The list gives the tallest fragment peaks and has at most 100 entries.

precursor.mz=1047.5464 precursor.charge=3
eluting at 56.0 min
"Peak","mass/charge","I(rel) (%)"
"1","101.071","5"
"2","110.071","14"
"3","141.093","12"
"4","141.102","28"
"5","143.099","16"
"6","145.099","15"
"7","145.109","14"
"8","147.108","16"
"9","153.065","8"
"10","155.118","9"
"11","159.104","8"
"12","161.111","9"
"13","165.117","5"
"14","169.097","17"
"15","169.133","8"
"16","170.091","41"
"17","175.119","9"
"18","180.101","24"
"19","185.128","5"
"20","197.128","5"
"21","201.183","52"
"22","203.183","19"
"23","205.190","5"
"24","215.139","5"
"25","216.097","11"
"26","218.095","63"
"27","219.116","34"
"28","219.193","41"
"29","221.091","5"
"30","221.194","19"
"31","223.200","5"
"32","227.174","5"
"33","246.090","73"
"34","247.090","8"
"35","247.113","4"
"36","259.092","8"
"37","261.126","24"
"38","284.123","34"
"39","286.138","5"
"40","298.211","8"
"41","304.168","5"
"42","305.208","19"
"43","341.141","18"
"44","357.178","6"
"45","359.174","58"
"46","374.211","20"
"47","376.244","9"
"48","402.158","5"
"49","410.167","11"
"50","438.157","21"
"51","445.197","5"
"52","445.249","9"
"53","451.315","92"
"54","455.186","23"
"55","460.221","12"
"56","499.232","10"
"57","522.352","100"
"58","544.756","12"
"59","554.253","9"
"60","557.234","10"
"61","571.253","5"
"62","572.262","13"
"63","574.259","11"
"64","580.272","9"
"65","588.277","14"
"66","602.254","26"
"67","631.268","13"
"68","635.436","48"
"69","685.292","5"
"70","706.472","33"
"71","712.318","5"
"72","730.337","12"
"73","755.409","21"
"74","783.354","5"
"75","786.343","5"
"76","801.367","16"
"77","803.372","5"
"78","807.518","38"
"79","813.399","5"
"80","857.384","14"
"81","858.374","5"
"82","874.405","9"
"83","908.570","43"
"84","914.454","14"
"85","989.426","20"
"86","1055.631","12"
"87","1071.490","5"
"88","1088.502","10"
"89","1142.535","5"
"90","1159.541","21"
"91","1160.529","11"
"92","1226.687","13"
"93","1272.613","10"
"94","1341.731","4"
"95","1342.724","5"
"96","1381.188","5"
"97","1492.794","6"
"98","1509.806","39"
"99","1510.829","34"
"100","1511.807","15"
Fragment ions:
ion	m/z
y1 +K[iTRAQ8plex]	451.32
y2 +A	522.35
y3 +I	635.44
y4 +A	706.47
y5 +T	807.52
y6 +T	908.57
y7 +F	1055.63
y9 +GN	1226.69
y10 +D	1341.73
y12 +PA	1509.81
y12²⁺	755.41
b2 +NM	246.09
b3 +I	359.17
b4 +T	460.22
b6 +GA	588.28
b8 +SQ	803.37
b9 +A	874.41
b10 +D	989.43
b11 +V	1088.50
b12 +A	1159.54
b13 +L	1272.61
y12-NH3	1492.79
b5-H2O	499.23
b6-NH3	571.25
b8-NH3	786.34
b9-NH3	857.38
b11-NH3	1071.49
a2	218.10
int(PA-CO)	141.10
int(PA)	169.10
int(VP-CO)	169.13
int(AL)	185.13
int(VP)	197.13
int(IT)	215.14
int(SQ)	216.10
int(LI)	227.17
int(IM[Oxidation])	261.13
int(PAD)	284.12
int(ADV)	286.14
int(ALI)	298.21
int(PADG)	341.14
int(LIM[Oxidation])	374.21
int(SQAD)	402.16
int(PADGN)	455.19
int(PADGNF)	602.25
immonium Q	101.07
tag ion	305.21
y10 M+1	1342.72
Match: NMITGASQADVALIM[Oxidation]VPADGNFTTAIAK[iTRAQ8plex] - firm
Chemical formula: C129[13C]7H226N35[15N]O44S2 | Calculated mass: 3139.6200 Da | Matched intensity: 61% | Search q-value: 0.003

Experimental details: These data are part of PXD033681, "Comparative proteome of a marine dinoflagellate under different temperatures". The sample under study is from Prorocentrum donghaiense. Trizol protein extraction, reduction/alkylation, trypsin digestion, C18 desalting, iTRAQ 8-plex labelling, high-pH reversed-phase fractionation, nano-LC-MS/MS on a Q Exactive. Conditions of this sample: material: cells; medium: K medium in filtered seawater (30 psu); itraq mix: 19, 22, 25 and 28 °C, two biological replicates each. The protein sample was treated with trypsin for digestion. Tandem mass spectra were obtained on Q Exactive by means of HCD fragmentation.